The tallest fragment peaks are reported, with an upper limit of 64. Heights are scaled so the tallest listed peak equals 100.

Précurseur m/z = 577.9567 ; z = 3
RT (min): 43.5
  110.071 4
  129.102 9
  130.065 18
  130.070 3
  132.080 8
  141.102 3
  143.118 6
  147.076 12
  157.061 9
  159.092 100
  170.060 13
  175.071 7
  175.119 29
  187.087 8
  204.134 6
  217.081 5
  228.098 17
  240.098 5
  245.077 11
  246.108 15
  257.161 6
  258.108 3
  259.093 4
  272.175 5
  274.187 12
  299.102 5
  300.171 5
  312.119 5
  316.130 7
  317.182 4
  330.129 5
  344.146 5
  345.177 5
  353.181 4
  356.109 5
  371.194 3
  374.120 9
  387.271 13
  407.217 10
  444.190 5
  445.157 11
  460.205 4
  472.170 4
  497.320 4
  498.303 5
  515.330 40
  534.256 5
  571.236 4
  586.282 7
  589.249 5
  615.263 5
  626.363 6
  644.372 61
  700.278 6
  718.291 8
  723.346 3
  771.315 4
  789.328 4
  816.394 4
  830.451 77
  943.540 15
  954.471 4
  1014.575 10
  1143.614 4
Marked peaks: 159.092: imm. W | 830.451: y6 | 644.372: y5 | 515.330: y4 | 175.119: y1 | 228.098: b3-H2O | 246.108: b3 | 943.540: y7 | 387.271: y3 | 147.076: a2 | 274.187: y2 | 245.077: internal DE | 445.157: internal DEEA | 1014.575: y8 | 407.217: y6-NH3^2+ | 374.120: internal DEE | 157.061: b2-H2O | 718.291: b7 | 316.130: internal WE | 175.071: b2 | 257.161: y2-NH3 | 626.363: y5-H2O | 700.278: b7-H2O | 444.190: internal WEQ | 272.175: internal LW-CO | 300.171: internal LW | 345.177: b4 | 589.249: b6 | 498.303: y4-NH3 | 344.146: internal VDE | 330.129: internal EEA | 217.081: internal DE-CO | 356.109: internal DEE-H2O | 240.098: internal EQ-H2O | 312.119: internal EEA-H2O | 571.236: b6-H2O | 789.328: b8 | 460.205: b5 | 1143.614: y9 | 497.320: y4-H2O | 317.182: a4 | 353.181: internal EQL-H2O | 259.093: internal EE | 771.315: b8-H2O | 258.108: internal EQ | 371.194: internal EQL
Best hit: SSAVDEEALWEQLVR
How sure: secure
Modifications: none; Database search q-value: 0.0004; Observed mass: 1730.848 Da; Order not shown by the fragments: none

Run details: Proteins were cut into peptides with trypsin. The instrument was Q Exactive.